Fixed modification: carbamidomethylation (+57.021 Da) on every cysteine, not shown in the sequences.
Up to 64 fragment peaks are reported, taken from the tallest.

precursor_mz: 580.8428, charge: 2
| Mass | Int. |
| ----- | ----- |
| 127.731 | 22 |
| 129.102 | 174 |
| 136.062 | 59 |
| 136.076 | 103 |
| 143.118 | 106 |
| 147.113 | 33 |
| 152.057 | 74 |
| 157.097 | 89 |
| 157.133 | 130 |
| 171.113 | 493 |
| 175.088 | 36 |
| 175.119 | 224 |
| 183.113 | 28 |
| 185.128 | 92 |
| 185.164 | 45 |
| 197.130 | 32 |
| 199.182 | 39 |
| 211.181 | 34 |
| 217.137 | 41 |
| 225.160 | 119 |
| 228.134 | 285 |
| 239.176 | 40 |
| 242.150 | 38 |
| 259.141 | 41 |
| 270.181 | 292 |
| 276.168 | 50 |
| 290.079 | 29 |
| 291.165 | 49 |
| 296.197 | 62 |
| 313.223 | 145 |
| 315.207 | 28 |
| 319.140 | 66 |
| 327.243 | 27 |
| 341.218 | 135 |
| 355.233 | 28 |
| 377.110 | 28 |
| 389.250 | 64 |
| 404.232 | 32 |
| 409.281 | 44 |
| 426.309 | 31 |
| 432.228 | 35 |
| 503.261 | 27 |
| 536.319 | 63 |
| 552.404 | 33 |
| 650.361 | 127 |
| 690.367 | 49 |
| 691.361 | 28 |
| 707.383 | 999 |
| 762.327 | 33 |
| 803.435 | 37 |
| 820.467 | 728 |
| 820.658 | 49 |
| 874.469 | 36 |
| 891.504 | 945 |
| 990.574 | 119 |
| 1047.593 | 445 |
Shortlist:
  IGVALGNFITR (very strong, 99%)
Modified residues: none | Calculated mass: 1159.6713 Da | Error: -0.3 ppm | Bond coverage: 10 of 10 | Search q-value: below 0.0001 | Protein: Putative pre-16S rRNA nuclease (Rmet_2742, Q1LJR1) | Species: Cupriavidus metallidurans | Precursor neutral mass: 1159.671 Da | Residues whose order the peaks leave open: none
Fragment annotation: [(129.102, "internal GV-CO"), (143.118, "a2"), (157.097, "internal GV"), (157.133, "internal AL-CO"), (171.113, "b2"), (175.119, "y1"), (185.128, "internal AL"), (228.134, "internal GVA"), (242.150, "internal ALG"), (259.141, "y2-NH3"), (270.181, "b3"), (276.168, "y2"), (313.223, "a4"), (319.140, "internal GNF"), (341.218, "b4"), (389.250, "y3"), (536.319, "y4"), (650.361, "y5"), (707.383, "y6"), (803.435, "y7-NH3"), (820.467, "y7"), (891.504, "y8"), (990.574, "y9"), (1047.593, "y10")]

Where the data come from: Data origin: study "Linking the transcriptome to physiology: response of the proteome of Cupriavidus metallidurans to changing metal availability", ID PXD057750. Organism: Cupriavidus metallidurans CH34. Sample details: medium: Tris-buffered mineral salt medium with sodium gluconate. Peptides were produced with trypsin as the protease. The fragmentation method was HCD, and the measurements were made on Orbitrap Exploris 480.